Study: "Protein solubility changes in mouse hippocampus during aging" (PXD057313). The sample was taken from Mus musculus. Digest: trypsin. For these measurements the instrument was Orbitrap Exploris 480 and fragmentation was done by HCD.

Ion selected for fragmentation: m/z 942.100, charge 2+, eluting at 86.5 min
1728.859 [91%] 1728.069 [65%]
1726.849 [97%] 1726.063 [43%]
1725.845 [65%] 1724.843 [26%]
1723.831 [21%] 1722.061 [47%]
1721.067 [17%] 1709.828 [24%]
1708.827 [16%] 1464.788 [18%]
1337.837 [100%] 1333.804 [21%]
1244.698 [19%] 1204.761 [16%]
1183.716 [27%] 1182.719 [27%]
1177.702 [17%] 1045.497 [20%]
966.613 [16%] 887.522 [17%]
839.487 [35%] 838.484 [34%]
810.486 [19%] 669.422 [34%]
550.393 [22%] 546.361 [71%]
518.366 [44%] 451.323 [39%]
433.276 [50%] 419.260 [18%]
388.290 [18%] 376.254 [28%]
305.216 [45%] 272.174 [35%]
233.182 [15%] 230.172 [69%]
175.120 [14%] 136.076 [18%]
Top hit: (tmtpro)-AGIPK(tmtpro)EEVK(tmtpro)
How sure: high
Mods: a TMTpro tag on the N-terminus, a TMTpro tag on K5 and a TMTpro tag on K9
Molecular formula: C67[13C]21H150N14[15N]6O23
Calculated mass: 1882.1709 Da
Explained intensity: 34%
Bonds covered: 6 of 8
Fragment matches: cleaved tag (305.216), b1 (376.254), b2 (433.276), y1 (451.323), a3 (518.366), b3 (546.361), y2 (550.393), y6^2 (669.422), int. PK(tmtpro)EEV (887.522), b6 (1204.761), b7 (1333.804), y6 (1337.837)